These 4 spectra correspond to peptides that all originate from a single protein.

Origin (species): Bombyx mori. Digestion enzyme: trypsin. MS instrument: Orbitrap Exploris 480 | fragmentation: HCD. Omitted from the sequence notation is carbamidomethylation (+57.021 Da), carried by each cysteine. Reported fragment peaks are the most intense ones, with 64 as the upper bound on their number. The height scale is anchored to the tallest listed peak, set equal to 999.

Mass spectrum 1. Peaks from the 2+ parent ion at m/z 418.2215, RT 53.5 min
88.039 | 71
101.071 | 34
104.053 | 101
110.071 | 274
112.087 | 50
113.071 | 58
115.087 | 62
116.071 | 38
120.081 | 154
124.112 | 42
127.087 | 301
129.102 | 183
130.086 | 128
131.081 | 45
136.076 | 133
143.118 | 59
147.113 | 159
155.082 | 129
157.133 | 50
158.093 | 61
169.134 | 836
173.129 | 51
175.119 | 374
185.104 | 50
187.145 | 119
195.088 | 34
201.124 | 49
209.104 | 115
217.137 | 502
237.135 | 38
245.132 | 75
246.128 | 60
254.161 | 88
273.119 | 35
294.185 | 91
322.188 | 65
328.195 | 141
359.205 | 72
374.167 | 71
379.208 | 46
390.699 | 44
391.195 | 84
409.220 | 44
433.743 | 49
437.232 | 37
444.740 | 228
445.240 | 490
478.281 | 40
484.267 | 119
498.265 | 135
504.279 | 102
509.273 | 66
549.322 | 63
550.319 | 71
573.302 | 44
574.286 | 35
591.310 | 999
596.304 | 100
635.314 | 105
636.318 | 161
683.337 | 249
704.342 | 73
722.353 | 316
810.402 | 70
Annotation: y_5 = 591.310, a_2 = 217.137, y_1 = 175.119, y_6 = 722.353, y_4 = 504.279, immonium M = 104.053, y_3 = 391.195, b_2 = 245.132, y_6-H2O = 704.342, y_3-NH3 = 374.167, immonium D = 88.039, y_1-NH3 = 158.093, immonium R-NH3 = 112.087, p-H2O 2+ = 409.220, y_5-H2O = 573.302, y_2-NH3 = 273.119, y_5-NH3 = 574.286
Proposed peptide: LMSLTDR (confidence 0.95)

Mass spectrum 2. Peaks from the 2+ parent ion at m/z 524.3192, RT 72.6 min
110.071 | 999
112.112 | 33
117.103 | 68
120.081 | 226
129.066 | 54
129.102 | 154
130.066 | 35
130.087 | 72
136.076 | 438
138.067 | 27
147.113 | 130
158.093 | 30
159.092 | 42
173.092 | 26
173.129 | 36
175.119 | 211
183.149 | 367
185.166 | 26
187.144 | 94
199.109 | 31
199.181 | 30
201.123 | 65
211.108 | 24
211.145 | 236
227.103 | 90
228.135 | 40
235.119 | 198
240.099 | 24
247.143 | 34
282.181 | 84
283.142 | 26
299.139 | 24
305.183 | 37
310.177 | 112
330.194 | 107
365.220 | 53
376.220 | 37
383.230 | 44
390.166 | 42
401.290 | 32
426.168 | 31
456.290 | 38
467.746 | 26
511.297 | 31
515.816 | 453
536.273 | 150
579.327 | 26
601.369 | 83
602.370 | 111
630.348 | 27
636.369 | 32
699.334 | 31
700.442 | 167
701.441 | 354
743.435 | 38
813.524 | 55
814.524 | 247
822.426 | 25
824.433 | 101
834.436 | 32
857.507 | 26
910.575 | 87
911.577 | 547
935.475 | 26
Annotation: immonium H = 110.071, y_1 = 175.119, b_2 = 235.119, y_6 = 700.442, b_3-H2O = 330.194, y_8 = 910.575, y_5 = 601.369, y_7 = 813.524, y_3 = 401.290, y_1-NH3 = 158.093
Proposed peptide: HPIVAELLR (confidence 0.99)

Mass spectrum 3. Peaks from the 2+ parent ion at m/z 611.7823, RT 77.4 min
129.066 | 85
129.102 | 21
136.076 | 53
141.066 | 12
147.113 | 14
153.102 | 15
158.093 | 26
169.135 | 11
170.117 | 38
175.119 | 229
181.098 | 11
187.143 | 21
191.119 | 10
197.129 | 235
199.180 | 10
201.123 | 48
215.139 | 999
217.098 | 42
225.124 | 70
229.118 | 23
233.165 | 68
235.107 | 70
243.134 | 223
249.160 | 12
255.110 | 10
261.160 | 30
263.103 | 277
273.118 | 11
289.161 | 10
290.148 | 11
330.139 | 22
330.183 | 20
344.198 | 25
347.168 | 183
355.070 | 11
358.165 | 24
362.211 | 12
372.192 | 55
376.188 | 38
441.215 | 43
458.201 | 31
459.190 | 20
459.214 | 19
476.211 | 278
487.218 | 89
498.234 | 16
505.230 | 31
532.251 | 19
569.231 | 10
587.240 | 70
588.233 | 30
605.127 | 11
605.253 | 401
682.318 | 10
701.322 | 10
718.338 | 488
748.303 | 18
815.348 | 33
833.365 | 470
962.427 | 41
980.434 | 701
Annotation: a_2 = 215.139, y_8 = 980.434, y_6 = 718.338, y_7 = 833.365, y_5 = 605.253, y_4 = 476.211, FD internal = 263.103, y_1 = 175.119, b_2 = 243.134, y_3 = 347.168, b_4-H2O = 487.218, FD-CO internal = 235.107, y_5-H2O = 587.240, b_2-H2O = 225.124, IF-CO internal = 233.165, b_3-H2O = 372.192, DL-CO internal = 201.123, y_8-H2O = 962.427, IFD internal = 376.188, y_7-H2O = 815.348, b_4 = 505.230, y_4-H2O = 458.201, IF internal = 261.160, y_1-NH3 = 158.093, DL internal = 229.118, y_3-NH3 = 330.139, a_3 = 362.211, y_2-NH3 = 273.118, y_2 = 290.148
Proposed peptide: EIFDLEEGDR (confidence 0.99)

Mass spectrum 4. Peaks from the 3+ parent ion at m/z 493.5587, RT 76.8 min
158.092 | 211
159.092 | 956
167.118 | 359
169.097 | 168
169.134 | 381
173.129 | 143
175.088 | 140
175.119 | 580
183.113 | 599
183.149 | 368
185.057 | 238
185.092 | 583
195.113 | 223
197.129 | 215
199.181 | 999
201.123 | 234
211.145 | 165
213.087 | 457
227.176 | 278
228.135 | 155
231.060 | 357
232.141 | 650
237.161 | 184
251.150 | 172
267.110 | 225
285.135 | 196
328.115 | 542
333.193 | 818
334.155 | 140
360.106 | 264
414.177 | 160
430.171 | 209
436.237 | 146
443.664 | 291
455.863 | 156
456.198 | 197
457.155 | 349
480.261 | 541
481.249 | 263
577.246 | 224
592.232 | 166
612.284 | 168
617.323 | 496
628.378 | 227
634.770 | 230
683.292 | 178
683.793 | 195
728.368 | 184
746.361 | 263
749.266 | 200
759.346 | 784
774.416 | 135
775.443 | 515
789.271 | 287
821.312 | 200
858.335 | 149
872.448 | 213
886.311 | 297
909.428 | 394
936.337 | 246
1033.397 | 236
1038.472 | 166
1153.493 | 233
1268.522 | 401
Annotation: immonium W = 159.092, y_2 = 333.193, PDD internal = 328.115, y_3 = 480.261, y_4 = 617.323, y_9 = 1268.522, y_6 = 909.428, a_2 = 183.149, PDDE internal = 457.155, DDE internal = 360.106, y_5 = 746.361, y_8 = 1153.493, y_9 2+ = 634.770, y_8 2+ = 577.246, YEH internal = 430.171, PDDEYE internal = 749.266, y_10 3+ iso1 = 456.198, y_10 2+ iso1 = 683.793, y_10 2+ = 683.292, y_7 = 1038.472, b_2 = 211.145, EHF internal = 414.177, y_10 3+ = 455.863
Proposed peptide: IPDDEYEHFWK (confidence 0.99)

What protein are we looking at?
Endoplasmin-like protein (101743498, H9U396).

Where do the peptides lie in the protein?
LMSLTDR (124-130), IPDDEYEHFWK (480-490), EIFDLEEGDR (597-606), HPIVAELLR (693-701).

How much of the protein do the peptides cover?
Covered residues: 37/810 (5%).